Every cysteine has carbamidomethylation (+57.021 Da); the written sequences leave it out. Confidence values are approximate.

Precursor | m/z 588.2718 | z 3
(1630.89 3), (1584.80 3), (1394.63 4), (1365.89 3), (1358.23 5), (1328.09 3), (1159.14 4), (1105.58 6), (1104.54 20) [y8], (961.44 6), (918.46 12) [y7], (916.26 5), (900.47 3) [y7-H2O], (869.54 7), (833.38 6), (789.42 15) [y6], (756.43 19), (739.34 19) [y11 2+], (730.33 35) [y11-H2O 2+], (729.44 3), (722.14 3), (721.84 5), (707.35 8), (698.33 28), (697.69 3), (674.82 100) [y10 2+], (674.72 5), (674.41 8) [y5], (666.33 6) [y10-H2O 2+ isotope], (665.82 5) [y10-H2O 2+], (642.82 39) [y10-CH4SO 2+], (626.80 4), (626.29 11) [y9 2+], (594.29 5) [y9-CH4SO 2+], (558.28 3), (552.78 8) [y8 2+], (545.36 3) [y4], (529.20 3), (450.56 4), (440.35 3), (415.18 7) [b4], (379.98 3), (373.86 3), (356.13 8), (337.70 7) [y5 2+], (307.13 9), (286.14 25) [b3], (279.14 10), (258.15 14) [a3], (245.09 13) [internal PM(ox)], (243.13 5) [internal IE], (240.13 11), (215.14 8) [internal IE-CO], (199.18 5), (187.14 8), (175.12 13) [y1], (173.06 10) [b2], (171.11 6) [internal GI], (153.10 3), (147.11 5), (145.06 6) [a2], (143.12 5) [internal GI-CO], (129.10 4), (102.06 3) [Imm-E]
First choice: DGIEPM(ox)WEDEKNKR [firm, 99%]
Modified residues: oxidation on M6; Elemental formula: C74H115N21O27S; Calculated monoisotopic mass: 1761.7992 Da; Mass error: -3.2 ppm; Cleavages seen: 10 of 13; Protein: Eukaryotic translation initiation factor 4E (EIF4E, P06730); Position in protein: 96-109; Species: Homo sapiens; Neutral mass: 1761.794 Da; Order not fixed by the main ion series: D1-G2, K11-K13

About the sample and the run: Material from Homo sapiens was analysed. The enzyme used for digestion was trypsin. Fragmentation mode: HCD.